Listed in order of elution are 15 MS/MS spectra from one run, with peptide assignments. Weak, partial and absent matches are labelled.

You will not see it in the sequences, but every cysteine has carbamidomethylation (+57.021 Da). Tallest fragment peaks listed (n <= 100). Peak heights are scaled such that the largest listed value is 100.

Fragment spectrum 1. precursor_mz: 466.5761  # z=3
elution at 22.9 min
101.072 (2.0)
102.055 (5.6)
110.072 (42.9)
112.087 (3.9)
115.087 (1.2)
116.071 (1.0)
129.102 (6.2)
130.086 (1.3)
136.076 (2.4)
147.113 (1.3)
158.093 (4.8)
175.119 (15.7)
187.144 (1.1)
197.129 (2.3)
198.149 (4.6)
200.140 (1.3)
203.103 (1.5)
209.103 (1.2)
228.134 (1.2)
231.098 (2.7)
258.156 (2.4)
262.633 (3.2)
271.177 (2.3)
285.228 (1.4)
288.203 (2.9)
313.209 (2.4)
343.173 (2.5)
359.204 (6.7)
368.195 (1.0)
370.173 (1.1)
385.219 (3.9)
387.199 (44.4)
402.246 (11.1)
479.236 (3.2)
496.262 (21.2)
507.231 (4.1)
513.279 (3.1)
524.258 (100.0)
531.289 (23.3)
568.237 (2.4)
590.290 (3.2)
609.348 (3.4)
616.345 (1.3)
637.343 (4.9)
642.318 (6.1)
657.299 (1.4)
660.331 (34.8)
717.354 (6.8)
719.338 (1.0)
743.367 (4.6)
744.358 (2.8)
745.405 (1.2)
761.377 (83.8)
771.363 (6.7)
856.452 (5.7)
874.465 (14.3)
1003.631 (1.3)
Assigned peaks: 175.119 y1, 288.203 y2, 402.246 y3, 531.289 y4, 660.331 y5, 761.377 y6, 874.465 y7, 258.156 b2, 387.199 b3, 524.258 b4, 262.633 b4++, 637.343 b5, 158.093 y1-NH3, 271.177 y2-NH3, 385.219 y3-NH3, 513.279 y4-H2O, 642.318 y5-H2O, 743.367 y6-H2O, 744.358 y6-NH3, 856.452 y7-H2O, 370.173 b3-NH3, 507.231 b4-NH3, 359.204 a3, 496.262 a4, 609.348 a5, 200.140 internal NL-CO, 203.103 internal TE-CO, 228.134 internal NL, 231.098 internal TE, 102.055 imm(E), 110.072 imm(H), 112.087 imm(R-NH3)
Candidates:
  RTEHLTEENLR | 99%

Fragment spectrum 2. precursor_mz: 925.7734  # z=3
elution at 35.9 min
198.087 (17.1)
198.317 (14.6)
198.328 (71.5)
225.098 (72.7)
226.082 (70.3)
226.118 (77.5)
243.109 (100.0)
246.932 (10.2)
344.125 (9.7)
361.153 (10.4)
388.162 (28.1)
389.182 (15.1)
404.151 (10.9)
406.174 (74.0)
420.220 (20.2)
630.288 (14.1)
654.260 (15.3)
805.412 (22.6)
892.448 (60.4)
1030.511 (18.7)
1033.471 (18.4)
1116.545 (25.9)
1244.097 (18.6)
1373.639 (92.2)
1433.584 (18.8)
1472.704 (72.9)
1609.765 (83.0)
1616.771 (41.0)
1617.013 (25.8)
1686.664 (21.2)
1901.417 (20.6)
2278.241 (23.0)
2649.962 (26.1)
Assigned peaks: 420.220 y4, 805.412 y8, 892.448 y9, 1116.545 y11, 1373.639 y13, 1472.704 y14, 1609.765 y15, 243.109 b2, 406.174 b3, 225.098 b2-H2O, 226.082 b2-NH3, 388.162 b3-H2O, 226.118 internal PQ, 389.182 internal YPQ
Candidates:
  QNYPQYSATIHVQESHSTGNITSGR | 90%

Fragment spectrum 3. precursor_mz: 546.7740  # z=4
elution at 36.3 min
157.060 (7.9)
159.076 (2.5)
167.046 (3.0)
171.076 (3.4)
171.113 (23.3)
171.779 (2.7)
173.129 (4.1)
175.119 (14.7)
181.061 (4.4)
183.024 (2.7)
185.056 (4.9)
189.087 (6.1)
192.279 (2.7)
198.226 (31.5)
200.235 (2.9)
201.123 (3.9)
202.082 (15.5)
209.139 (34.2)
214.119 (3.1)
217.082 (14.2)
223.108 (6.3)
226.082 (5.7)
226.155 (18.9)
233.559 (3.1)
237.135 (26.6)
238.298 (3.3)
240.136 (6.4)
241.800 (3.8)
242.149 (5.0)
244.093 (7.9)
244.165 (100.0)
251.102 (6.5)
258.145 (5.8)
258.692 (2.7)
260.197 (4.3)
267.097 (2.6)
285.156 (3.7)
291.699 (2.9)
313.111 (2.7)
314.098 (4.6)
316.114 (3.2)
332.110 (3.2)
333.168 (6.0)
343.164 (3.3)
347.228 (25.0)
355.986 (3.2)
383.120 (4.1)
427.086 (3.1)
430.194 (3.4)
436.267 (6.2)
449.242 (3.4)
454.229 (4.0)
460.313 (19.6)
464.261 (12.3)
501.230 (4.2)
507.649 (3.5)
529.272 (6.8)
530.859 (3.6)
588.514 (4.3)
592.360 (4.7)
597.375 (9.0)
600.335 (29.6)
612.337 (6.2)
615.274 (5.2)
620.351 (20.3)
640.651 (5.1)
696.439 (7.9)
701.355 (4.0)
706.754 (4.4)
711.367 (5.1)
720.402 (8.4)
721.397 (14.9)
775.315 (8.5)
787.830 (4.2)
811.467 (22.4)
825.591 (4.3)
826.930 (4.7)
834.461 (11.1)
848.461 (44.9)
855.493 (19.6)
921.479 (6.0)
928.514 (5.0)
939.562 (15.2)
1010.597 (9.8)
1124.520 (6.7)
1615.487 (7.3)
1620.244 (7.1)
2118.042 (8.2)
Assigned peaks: 260.197 y2, 347.228 y3, 460.313 y4, 597.375 y5, 696.439 y6, 811.467 y7, 939.562 y8, 1010.597 y9, 171.113 b2, 258.145 b3, 501.230 b5, 615.274 b6, 240.136 b3-H2O
Candidates:
  VASNENVSEDEAKDVHLSLK | 99%
Probably co-isolated: HVNIGVLDPK, 2+, precursor 546.31. Ions: 237.135 b2, 244.165 y2, 464.261 b4, 620.351 b6, 848.461 b8, 855.493 y8

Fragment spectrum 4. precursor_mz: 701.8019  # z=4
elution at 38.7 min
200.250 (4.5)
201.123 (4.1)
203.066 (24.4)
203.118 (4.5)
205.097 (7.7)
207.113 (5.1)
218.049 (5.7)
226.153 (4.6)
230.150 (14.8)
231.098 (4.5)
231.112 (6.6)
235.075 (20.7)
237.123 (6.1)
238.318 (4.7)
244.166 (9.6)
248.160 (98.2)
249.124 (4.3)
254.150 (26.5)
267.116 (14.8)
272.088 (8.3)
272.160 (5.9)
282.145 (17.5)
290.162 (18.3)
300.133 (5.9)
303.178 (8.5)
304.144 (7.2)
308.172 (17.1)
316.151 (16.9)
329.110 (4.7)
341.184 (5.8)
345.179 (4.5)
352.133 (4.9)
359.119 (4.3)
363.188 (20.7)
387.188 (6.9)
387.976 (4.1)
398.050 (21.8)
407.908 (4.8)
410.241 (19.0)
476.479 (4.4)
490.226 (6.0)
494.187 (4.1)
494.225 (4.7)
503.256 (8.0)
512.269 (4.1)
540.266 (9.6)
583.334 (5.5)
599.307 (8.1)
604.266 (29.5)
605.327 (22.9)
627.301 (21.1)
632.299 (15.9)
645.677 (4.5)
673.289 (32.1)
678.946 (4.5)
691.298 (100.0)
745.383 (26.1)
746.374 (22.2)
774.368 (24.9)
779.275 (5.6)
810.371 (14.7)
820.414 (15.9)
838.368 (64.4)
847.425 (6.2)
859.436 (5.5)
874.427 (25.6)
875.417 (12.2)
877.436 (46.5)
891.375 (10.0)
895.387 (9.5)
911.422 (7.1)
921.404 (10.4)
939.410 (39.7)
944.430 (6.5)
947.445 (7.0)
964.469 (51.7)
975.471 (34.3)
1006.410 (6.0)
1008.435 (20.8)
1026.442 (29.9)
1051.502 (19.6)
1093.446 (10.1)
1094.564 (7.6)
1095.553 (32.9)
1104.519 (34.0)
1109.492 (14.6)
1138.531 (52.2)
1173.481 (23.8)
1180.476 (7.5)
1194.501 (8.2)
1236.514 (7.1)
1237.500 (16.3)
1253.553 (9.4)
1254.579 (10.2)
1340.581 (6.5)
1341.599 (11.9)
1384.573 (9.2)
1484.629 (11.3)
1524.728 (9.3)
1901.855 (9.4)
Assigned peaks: 248.160 y2, 363.188 y3, 605.327 y5, 820.414 y7, 877.436 y8, 964.469 y9, 1051.502 y10, 1138.531 y11, 1253.553 y12, 1340.581 y13, 1484.629 y15, 304.144 b2, 490.226 b3, 604.266 b4, 691.298 b5, 838.368 b6, 939.410 b7, 1026.442 b8, 1173.481 b9, 230.150 y2-H2O, 345.179 y3-H2O, 859.436 y8-H2O, 947.445 y9-NH3, 540.266 b4-CH4SO, 627.301 b5-CH4SO, 673.289 b5-H2O, 774.368 b6-CH4SO, 875.417 b7-CH4SO, 921.404 b7-H2O, 1008.435 b8-H2O, 810.371 a6, 911.422 a7, 203.066 internal SD, 205.097 internal FG, 231.112 internal FT-H2O, 235.075 internal SM[Oxidation], 249.124 internal FT, 352.133 internal M[Oxidation]FG
Candidates:
  RM[Oxidation]WNSFTSM[Oxidation]FGSSDSSSGTNNKDTK | 99%

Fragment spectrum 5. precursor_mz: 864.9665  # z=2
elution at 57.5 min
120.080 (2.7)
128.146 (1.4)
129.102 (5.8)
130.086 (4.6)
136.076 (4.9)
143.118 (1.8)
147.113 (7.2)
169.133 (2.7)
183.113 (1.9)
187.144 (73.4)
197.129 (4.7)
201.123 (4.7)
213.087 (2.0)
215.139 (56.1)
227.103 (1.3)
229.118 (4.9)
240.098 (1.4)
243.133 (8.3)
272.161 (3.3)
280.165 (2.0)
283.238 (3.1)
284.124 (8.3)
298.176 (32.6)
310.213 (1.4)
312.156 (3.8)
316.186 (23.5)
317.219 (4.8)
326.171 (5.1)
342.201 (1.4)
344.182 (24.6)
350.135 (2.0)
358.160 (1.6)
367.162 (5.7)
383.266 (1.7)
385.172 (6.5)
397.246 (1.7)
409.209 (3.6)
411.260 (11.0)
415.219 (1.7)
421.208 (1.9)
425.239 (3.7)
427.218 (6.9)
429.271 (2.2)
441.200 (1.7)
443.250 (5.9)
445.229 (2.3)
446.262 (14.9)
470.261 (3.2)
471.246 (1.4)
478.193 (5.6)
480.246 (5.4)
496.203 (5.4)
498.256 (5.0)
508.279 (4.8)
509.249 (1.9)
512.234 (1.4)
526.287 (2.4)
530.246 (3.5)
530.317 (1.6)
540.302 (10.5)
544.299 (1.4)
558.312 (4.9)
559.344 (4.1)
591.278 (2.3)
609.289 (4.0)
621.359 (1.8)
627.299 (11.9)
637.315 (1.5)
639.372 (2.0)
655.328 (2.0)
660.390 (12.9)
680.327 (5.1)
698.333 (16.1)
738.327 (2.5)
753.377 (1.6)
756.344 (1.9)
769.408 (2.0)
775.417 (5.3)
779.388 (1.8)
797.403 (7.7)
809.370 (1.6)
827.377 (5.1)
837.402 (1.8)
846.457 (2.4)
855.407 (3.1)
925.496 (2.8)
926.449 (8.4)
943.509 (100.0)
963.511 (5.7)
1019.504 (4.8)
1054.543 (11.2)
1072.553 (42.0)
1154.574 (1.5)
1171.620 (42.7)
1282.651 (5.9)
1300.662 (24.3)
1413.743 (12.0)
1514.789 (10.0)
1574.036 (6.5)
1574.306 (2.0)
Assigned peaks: 147.113 y1, 317.219 y3, 446.262 y4, 559.344 y5, 660.390 y6, 775.417 y7, 846.457 y8, 943.509 y9, 1072.553 y10, 1171.620 y11, 1300.662 y12, 1413.743 y13, 1514.789 y14, 215.139 b2, 316.186 b3, 429.271 b4, 558.312 b5, 129.102 y1-H2O, 130.086 y1-NH3, 415.219 y8-NH3++, 925.496 y9-H2O, 1054.543 y10-H2O, 1282.651 y12-H2O, 197.129 b2-H2O, 298.176 b3-H2O, 411.260 b4-H2O, 540.302 b5-H2O, 639.372 b6-H2O, 187.144 a2, 530.317 a5, 201.123 internal EV-CO, 227.103 internal EP, 229.118 internal EV, 243.133 internal LE, 284.124 internal PAD, 326.171 internal VEP, 342.201 internal LEV, 344.182 internal TLE, 358.160 internal EVE, 385.172 internal PADT, 443.250 internal TLEV, 471.246 internal LEVE, 498.256 internal PADTI, 627.299 internal PADTIE
Candidates:
  TITLEVEPADTIEAVK | 99%

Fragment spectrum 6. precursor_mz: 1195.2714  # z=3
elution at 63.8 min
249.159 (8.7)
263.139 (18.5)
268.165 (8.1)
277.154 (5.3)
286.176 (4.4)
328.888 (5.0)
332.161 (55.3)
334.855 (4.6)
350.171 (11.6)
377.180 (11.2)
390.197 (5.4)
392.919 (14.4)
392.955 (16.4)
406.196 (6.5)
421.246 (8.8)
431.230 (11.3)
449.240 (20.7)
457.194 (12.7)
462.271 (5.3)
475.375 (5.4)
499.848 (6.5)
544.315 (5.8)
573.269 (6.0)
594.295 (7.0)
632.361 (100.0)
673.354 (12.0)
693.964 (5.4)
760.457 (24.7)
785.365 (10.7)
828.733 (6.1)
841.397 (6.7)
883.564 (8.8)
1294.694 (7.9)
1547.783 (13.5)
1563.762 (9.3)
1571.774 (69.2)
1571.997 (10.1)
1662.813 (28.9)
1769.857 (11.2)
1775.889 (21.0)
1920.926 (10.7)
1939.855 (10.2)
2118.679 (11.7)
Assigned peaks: 632.361 y6, 760.457 y7, 1547.783 y14, 1662.813 y15, 1775.889 y16, 350.171 b3, 449.240 b4, 332.161 b3-H2O, 431.230 b4-H2O, 594.295 b5-H2O, 1563.762 b14-H2O, 421.246 a4, 249.159 internal YI-CO, 263.139 internal VY, 268.165 internal VAP, 277.154 internal YI, 286.176 internal SVV, 406.196 internal YIE, 457.194 internal PTEE
Candidates:
  YSVVYIEVAPTEETNILDSTDQENLKPSTISK | 60%
  other | 40%

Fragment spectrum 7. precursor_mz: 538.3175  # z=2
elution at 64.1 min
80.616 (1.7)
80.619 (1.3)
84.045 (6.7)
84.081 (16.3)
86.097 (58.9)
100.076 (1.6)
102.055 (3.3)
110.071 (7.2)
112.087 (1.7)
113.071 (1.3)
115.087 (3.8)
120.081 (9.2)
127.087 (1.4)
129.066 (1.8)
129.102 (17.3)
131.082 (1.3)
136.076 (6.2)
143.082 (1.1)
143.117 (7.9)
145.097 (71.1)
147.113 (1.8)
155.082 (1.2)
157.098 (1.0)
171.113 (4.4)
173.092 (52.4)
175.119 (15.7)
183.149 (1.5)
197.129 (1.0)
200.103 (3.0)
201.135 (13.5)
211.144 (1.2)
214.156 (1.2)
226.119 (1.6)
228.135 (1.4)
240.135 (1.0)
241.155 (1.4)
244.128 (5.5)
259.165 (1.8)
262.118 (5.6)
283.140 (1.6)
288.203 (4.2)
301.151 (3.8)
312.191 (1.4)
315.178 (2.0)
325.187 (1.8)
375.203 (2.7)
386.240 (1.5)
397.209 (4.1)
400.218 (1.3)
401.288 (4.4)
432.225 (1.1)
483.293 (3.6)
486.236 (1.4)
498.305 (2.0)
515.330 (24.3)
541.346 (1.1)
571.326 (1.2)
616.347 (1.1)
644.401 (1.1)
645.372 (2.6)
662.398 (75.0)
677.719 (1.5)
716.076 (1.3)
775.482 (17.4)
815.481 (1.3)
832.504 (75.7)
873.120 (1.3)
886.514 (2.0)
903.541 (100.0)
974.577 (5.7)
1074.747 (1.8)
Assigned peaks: 175.119 y1, 288.203 y2, 401.288 y3, 515.330 y4, 662.398 y5, 775.482 y6, 832.504 y7, 903.541 y8, 974.577 y9, 173.092 b2, 244.128 b3, 301.151 b4, 498.305 y4-NH3, 645.372 y5-NH3, 815.481 y7-NH3, 886.514 y8-NH3, 155.082 b2-H2O, 226.119 b3-H2O, 283.140 b4-H2O, 145.097 a2, 115.087 internal AA-CO, 129.066 internal AG, 143.082 internal AA, 143.117 internal GL-CO, 171.113 internal GL, 200.103 internal AAG, 228.135 internal NL, 262.118 internal FN, 375.203 internal LFN, 432.225 internal GLFN, 86.097 imm(L/I), 112.087 imm(R-NH3), 120.081 imm(F)
Candidates:
  TAAGLFNLLR | 99%

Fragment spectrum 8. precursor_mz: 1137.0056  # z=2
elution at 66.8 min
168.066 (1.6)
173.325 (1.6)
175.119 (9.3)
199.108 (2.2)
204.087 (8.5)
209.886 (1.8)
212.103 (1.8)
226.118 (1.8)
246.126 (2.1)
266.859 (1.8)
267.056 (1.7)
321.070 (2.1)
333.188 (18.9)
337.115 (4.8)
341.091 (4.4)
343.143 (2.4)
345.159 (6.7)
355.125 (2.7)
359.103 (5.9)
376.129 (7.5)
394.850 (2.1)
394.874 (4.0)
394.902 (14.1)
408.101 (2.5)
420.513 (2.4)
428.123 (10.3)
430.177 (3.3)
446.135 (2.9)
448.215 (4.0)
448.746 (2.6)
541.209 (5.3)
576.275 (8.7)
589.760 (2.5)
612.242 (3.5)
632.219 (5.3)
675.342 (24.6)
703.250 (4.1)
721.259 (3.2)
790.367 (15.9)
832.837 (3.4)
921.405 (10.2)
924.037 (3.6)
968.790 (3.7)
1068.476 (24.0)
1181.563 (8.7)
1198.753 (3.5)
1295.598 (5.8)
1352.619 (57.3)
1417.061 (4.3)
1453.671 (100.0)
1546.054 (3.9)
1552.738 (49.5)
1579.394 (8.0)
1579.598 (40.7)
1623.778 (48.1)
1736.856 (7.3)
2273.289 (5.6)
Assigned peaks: 175.119 y1, 333.188 y3, 448.215 y4, 576.275 y5, 675.342 y6, 790.367 y7, 921.405 y8, 1068.476 y9, 1181.563 y10, 1295.598 y11, 1453.671 y13, 1552.738 y14, 1623.778 y15, 1736.856 y16, 721.259 b6, 359.103 b3-H2O, 632.219 b5-H2O, 703.250 b6-H2O, 321.070 internal CC, 345.159 internal CIA, 408.101 internal SCC
Candidates:
  ESCCIAVTGNLFMDVQDASR | 99%

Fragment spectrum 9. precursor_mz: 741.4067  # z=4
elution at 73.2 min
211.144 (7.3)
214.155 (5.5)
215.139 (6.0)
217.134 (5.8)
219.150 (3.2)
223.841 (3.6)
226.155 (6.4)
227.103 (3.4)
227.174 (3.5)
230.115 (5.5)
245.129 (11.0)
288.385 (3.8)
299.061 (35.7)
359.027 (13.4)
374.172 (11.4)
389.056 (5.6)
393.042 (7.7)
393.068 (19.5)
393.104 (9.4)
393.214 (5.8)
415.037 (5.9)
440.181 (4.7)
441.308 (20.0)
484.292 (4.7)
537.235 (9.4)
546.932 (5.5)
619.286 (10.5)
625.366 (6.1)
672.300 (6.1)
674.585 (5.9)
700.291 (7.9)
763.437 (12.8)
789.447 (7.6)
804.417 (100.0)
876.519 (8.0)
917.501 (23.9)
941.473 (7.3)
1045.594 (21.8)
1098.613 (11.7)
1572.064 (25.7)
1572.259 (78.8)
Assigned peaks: 804.417 y6, 917.501 y7, 1045.594 y8, 763.437 b7, 876.519 b8, 226.155 y2-H2O, 374.172 internal PFE, 440.181 internal FEY, 537.235 internal PFEY
Candidates:
  AVKLTSYLTQLPFEYYKLPFCRPK | 60%
  other | 40%

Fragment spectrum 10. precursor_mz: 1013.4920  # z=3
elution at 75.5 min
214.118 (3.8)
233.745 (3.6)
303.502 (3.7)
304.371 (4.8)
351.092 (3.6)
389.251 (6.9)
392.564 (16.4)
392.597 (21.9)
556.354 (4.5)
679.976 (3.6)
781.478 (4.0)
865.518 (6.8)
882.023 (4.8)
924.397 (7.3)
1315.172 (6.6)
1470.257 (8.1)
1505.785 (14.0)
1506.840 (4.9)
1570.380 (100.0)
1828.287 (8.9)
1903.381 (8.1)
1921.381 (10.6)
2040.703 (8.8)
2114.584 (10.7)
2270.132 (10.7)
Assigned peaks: 389.251 y3, 865.518 y7, 1505.785 y13
Candidates:
  AVVNEDNFDAESELSSDLTHSYLLLTR | 60%
  other | 40%

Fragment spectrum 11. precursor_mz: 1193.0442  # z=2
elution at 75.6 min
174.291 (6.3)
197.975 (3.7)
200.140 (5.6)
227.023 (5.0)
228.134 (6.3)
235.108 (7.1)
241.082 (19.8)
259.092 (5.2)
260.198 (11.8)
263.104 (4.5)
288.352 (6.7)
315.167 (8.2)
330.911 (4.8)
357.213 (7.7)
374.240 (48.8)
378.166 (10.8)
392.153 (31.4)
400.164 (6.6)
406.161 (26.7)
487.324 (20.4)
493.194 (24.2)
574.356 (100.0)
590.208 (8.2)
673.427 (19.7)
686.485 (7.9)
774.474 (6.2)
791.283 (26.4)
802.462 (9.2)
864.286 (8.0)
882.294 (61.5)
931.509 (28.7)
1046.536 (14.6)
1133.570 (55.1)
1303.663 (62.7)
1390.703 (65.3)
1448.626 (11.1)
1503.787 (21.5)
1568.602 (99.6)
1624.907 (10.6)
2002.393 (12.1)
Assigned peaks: 260.198 y2, 374.240 y3, 487.324 y4, 574.356 y5, 673.427 y6, 802.462 y7, 931.509 y8, 1046.536 y9, 1133.570 y10, 1303.663 y12, 1390.703 y13, 1503.787 y14, 259.092 b2, 406.161 b3, 493.194 b4, 882.294 b7, 357.213 y3-NH3, 241.082 b2-H2O, 590.208 b5-H2O, 864.286 b7-H2O, 378.166 a3, 200.140 internal LN-CO, 228.134 internal LN, 235.108 internal FS, 263.104 internal DF, 315.167 internal SLN
Candidates:
  [Acetyl]-TDFSDNCLSGLSDEEVSLNLK | 99%

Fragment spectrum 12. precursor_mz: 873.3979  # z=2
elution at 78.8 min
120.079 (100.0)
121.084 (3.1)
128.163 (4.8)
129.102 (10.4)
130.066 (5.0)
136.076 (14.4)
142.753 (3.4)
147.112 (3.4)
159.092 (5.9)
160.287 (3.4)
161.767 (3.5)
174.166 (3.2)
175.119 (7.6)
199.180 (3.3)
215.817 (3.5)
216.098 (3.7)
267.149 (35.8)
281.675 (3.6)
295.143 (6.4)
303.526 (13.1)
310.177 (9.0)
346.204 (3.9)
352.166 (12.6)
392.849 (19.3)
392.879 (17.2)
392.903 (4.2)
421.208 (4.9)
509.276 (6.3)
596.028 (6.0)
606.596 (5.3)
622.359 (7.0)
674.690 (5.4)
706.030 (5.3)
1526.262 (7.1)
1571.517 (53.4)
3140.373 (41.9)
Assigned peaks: 147.112 y1, 310.177 y2, 509.276 y4, 622.359 y5, 295.143 b2, 352.166 b3, 129.102 y1-H2O, 421.208 y3-NH3, 267.149 a2, 120.079 imm(F), 136.076 imm(Y), 121.084 imm(F) 13C
Candidates:
  FFGFDMDYTLAQYK | 90%

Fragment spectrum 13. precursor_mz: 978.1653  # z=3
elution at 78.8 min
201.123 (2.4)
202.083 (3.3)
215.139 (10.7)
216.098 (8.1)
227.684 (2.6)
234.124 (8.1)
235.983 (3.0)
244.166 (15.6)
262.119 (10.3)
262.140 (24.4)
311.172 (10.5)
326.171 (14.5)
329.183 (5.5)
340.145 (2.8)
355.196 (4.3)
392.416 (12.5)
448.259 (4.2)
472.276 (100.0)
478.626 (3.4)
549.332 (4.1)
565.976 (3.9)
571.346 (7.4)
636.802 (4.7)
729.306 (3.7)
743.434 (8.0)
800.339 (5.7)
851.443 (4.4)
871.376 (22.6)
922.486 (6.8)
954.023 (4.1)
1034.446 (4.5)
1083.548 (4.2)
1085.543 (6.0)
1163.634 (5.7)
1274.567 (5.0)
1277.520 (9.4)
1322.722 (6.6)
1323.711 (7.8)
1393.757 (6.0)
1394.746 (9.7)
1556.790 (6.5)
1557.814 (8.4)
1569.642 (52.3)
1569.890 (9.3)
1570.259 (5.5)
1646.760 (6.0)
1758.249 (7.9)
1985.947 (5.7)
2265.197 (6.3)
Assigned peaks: 262.140 y2, 472.276 y4, 571.346 y5, 1322.722 y11, 1393.757 y12, 215.139 b2, 329.183 b3, 311.172 b3-H2O, 326.171 internal PID
Candidates:
  ITNFNSDLADSVVYAHLMEQIVPIDK | 90%

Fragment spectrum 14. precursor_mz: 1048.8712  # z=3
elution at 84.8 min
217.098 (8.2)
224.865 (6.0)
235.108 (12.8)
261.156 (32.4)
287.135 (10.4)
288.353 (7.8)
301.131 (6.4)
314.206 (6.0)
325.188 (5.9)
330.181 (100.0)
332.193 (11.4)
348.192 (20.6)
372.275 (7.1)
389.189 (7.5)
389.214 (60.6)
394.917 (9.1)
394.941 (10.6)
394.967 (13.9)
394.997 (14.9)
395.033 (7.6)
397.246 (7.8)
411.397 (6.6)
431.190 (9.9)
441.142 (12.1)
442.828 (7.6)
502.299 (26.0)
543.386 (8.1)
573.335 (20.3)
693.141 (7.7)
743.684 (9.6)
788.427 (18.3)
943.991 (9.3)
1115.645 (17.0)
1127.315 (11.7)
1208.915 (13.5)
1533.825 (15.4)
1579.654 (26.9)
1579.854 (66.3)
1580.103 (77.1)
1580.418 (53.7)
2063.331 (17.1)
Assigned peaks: 261.156 y3, 332.193 y4, 389.214 y5, 502.299 y6, 573.335 y7, 788.427 y9, 1115.645 y12, 235.108 b2, 348.192 b3, 217.098 b2-H2O, 330.181 b3-H2O, 287.135 internal TGQ, 314.206 internal SLL
Candidates:
  FSLLTGQTEFGDTVDRFDLTLSQALGAGGK | 90%

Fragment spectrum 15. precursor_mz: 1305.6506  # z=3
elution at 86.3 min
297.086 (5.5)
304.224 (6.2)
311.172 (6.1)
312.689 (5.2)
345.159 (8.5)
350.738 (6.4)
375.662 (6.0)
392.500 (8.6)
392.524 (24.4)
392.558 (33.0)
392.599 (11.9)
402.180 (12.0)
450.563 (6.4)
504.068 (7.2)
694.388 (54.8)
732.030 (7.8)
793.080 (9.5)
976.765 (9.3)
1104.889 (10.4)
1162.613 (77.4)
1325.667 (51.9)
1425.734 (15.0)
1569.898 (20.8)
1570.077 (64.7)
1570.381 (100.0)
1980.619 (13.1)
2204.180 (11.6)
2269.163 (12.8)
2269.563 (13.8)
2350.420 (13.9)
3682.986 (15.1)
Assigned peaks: 694.388 y6, 1162.613 y10, 1325.667 y11, 402.180 b3, 345.159 internal CLA
Candidates:
  IQCLATSYNDGVTYYSTLVDLIVYPEEIPVDHVK | 60%
  other | 40%

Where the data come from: Source species: Schistosoma mansoni. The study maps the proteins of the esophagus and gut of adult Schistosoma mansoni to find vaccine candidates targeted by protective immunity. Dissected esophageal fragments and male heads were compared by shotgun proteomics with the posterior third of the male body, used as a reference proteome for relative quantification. Sample conditions: material: esophageal fragment; time: adult, 45 days after mouse infection. The protein sample was treated with trypsin for digestion.